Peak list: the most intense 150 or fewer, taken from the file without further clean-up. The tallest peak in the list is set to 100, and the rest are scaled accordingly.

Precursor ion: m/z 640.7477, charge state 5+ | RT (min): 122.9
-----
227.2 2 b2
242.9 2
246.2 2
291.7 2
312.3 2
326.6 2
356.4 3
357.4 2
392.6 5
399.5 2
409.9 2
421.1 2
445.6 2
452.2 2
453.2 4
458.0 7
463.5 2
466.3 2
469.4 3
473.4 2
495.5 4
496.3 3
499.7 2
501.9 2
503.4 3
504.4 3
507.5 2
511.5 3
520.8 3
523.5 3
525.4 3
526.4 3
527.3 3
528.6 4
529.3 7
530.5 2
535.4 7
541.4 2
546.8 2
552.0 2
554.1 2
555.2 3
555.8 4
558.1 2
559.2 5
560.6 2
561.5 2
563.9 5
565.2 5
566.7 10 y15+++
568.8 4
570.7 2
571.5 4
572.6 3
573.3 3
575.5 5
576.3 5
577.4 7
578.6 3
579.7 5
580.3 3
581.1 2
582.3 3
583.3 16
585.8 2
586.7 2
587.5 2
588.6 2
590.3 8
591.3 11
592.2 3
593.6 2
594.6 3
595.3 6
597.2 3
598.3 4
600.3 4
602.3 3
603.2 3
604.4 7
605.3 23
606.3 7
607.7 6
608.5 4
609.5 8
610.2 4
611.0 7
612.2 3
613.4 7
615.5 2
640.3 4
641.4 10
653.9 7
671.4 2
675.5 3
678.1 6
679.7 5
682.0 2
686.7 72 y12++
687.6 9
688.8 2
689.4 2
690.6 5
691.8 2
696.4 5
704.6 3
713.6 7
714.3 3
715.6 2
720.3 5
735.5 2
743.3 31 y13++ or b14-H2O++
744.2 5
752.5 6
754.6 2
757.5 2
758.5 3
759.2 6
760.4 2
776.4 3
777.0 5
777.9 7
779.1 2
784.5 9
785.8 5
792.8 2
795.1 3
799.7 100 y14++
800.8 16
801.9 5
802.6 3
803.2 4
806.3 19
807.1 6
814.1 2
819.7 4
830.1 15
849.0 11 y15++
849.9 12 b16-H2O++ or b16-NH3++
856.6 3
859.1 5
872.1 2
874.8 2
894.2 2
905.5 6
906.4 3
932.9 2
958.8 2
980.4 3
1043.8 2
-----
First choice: ILELPYASGDLSMLVLLPDEVSGLERIEK
Est. probability: 0.99
Close rivals: -
Elemental formula: C144H239N33O46S | Calculated monoisotopic mass: 3198.7098 Da | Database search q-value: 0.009 | Observed mass: 3198.702 Da | Order not fixed by the main ion series: E3-L14, P18-K29

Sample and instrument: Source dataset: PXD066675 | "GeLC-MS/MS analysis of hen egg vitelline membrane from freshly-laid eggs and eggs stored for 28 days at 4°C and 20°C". The sample analysed here came from Gallus gallus. Recorded for this sample: strain: Lohmann Tradition laying hens; material: egg vitelline membrane; time: 0 days (freshly laid); treatment: none (freshly laid). The protease used was trypsin. Instrument of acquisition: LTQ Orbitrap Velos. Fragment tolerance: 0.5 m/z.